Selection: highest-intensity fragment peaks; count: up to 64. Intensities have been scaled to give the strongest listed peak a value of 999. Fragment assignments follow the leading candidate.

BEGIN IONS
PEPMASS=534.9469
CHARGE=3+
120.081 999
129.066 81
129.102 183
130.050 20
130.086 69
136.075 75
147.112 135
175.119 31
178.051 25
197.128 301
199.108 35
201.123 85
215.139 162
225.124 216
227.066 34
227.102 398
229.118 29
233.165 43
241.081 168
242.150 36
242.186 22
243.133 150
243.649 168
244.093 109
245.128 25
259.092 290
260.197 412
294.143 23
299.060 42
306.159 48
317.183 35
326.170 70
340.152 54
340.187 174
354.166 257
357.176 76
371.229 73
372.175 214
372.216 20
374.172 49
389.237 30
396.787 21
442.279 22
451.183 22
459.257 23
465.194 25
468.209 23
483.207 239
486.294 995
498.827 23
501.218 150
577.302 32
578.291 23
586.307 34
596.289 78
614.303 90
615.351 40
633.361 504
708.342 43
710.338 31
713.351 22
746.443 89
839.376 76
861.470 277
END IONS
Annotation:
m/z 147.11: y1
m/z 260.20: y2
m/z 389.24: y3
m/z 486.29: y4
m/z 243.65: y4++
m/z 633.36: y5
m/z 317.18: y5++
m/z 746.44: y6
m/z 861.47: y7
m/z 243.13: b2
m/z 372.18: b3
m/z 501.22: b4
m/z 614.30: b5
m/z 129.10: y1-H2O
m/z 130.09: y1-NH3
m/z 242.19: y2-H2O
m/z 371.23: y3-H2O
m/z 372.22: y3-NH3
m/z 615.35: y5-H2O
m/z 225.12: b2-H2O
m/z 354.17: b3-H2O
m/z 483.21: b4-H2O
m/z 596.29: b5-H2O
m/z 839.38: b7-H2O
m/z 215.14: a2
m/z 586.31: a5
m/z 199.11: internal-PE-CO
m/z 201.12: internal-DL-CO
m/z 227.10: internal-PE
m/z 229.12: internal-DL
m/z 241.08: internal-EE-H2O
m/z 242.15: internal-LQ
m/z 244.09: internal-QD
m/z 245.13: internal-FP
m/z 259.09: internal-EE
m/z 340.19: internal-PEI
m/z 357.18: internal-LQD
m/z 374.17: internal-FPE
m/z 120.08: F immonium
Proposed peptide: ELEELQDLFPEIK
ID confidence: very high
Other candidates: n/a
Chemical formula: C73H115N15O25
Monoisotopic mass: 1601.8189 Da
Matched intensity: 86%
Backbone bonds with an ion: 11 of 12
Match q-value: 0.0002
Species: Nematostella vectensis
Precursor neutral mass: 1601.819 Da
Order not shown by the fragments: E1-L2

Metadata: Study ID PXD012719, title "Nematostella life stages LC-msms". Source organism: Nematostella vectensis. Enzymatic digestion was performed using trypsin. Run on Q Exactive. Fragment peaks have been charge-reduced to 1+ wherever their charge could be determined.